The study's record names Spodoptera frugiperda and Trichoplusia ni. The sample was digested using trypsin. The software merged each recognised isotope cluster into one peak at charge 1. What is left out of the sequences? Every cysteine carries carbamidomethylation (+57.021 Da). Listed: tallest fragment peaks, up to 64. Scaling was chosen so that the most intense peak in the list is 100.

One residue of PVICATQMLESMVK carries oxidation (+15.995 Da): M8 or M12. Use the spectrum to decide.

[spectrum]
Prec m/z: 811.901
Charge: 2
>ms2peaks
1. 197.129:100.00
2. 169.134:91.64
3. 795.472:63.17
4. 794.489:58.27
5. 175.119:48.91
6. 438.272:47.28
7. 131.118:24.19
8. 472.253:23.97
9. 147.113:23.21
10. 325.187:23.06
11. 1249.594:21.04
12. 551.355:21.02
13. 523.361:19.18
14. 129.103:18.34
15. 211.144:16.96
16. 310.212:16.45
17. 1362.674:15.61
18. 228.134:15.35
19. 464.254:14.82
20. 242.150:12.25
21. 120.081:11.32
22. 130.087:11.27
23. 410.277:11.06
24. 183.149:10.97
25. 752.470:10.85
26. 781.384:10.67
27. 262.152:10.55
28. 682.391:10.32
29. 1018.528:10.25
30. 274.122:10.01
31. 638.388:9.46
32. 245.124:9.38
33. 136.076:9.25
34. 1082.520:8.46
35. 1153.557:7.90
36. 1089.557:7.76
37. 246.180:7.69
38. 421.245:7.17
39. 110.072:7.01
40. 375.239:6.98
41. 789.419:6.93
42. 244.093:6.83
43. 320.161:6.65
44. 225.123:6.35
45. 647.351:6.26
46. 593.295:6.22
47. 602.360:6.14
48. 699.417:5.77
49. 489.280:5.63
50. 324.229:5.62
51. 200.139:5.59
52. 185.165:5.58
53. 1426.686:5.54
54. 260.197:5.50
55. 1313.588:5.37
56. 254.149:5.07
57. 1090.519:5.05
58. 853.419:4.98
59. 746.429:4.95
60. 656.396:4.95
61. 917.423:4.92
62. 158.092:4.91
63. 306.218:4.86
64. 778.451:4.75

Supporting ion data: y4 at 464.254, y5 at 593.295 and b8 at 917.423. Fit: M8, not M12. The answer is M8, corresponding to PVICATQM[Oxidation]LESMVK.

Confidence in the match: high, 99%
Fragment annotation:
mz,ion
129.103,y1-H2O
130.087,y1-NH3
147.113,y1
169.134,a2
197.129,b2
246.180,y2
310.212,b3
464.254,y4
593.295,y5
789.419,y7-CH4SO
853.419,y7
917.423,b8
1018.528,y9-CH4SO
1082.520,y9
1089.557,y10-CH4SO
1153.557,y10
1249.594,y11-CH4SO
1313.588,y11
1362.674,y12-CH4SO
1426.686,y12